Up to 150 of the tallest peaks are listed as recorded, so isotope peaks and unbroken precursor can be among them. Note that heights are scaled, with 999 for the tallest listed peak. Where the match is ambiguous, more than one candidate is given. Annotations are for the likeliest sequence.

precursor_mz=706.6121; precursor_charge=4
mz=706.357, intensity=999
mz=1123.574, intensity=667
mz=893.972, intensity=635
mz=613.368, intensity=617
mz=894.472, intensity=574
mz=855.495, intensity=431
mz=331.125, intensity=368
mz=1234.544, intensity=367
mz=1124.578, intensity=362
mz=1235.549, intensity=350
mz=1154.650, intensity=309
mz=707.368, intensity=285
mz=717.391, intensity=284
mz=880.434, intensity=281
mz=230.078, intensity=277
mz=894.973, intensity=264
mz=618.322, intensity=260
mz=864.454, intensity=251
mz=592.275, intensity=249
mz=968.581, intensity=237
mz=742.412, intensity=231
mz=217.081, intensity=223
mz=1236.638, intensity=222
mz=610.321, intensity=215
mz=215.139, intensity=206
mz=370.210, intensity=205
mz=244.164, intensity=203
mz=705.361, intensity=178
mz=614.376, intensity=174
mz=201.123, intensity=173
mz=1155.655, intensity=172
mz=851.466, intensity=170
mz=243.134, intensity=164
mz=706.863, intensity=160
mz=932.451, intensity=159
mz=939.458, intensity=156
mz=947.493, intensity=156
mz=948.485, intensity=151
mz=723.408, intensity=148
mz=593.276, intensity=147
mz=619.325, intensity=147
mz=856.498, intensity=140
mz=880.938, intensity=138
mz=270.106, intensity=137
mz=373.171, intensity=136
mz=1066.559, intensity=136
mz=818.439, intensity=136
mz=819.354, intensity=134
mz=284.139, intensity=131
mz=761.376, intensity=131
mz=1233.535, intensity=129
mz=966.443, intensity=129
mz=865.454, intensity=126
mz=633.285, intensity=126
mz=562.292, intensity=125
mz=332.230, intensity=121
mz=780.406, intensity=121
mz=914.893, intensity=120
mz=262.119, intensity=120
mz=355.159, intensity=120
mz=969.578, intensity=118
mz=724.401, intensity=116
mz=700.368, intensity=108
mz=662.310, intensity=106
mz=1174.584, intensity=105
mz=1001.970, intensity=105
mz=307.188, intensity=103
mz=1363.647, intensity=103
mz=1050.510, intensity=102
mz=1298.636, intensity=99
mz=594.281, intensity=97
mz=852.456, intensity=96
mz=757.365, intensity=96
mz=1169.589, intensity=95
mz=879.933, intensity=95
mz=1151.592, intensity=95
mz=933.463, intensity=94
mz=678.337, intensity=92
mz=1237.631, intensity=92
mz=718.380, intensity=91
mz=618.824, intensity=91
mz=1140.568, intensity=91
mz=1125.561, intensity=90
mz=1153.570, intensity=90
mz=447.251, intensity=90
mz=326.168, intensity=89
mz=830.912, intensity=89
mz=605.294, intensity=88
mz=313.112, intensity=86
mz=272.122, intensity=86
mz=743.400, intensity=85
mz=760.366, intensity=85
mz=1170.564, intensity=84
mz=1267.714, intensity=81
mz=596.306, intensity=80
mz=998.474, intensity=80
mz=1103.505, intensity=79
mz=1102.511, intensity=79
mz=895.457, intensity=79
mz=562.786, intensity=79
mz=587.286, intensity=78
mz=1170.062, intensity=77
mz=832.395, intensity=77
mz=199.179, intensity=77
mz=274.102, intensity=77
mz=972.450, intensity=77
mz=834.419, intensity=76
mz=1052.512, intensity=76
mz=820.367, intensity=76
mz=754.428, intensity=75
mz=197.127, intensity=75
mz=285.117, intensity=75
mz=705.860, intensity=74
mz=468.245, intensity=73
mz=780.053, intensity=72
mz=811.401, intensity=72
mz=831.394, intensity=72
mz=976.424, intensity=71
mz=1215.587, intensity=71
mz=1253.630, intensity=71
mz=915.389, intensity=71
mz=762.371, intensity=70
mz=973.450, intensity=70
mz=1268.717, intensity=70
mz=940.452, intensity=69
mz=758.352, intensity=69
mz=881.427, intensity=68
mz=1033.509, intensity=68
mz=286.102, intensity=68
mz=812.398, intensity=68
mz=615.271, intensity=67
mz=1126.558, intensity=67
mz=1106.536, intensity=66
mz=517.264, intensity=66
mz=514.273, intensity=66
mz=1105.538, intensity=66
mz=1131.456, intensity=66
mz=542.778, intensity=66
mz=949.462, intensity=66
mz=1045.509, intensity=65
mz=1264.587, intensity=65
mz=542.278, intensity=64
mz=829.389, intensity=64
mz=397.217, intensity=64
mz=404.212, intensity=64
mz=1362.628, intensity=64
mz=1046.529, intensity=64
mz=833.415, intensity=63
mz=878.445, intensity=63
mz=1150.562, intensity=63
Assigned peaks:
m/z 332.230: y3
m/z 447.251: y4
m/z 610.321: y5
m/z 723.408: y6
m/z 851.466: y7
m/z 1066.559: y9
m/z 1123.574: y10
m/z 562.292: y10^2
m/z 1236.638: y11
m/z 700.368: y12^2
m/z 830.912: y14^2
m/z 1169.589: y20^2
m/z 780.053: y20^3
m/z 272.122: b3
m/z 373.171: b4
m/z 1050.510: b10
m/z 834.419: y7-NH3
m/z 1106.536: y10-NH3
m/z 878.445: y15-H2O^2
m/z 355.159: b4-H2O
m/z 468.245: b5-H2O
m/z 1124.578: y10 isotope
ID: GDVTLSGEKYIFNYLGSQQLYDGKK
Posterior probability: 99%
Alternative assignments: none in contention
Mods: none; Cleavages seen: 14 of 24; Precursor neutral mass: 2822.419 Da; Order not fixed by the main ion series: G1-V3, S6-Y10, F12-N13, S17-Q18, G23-K25

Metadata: The sample analysed here came from Maribacter sp. MAR_2009_72. Sample conditions: strain: MAR_2009_72 (DSM 29384); material: cells; medium: HaHa_100V with 0.3 g/L casamino acids; treatment: galactose; dose: 2 g/L; time: harvest at OD600 0.25. The peptides result from digestion with trypsin. Recorded with HCD fragmentation (instrument: Q Exactive HF).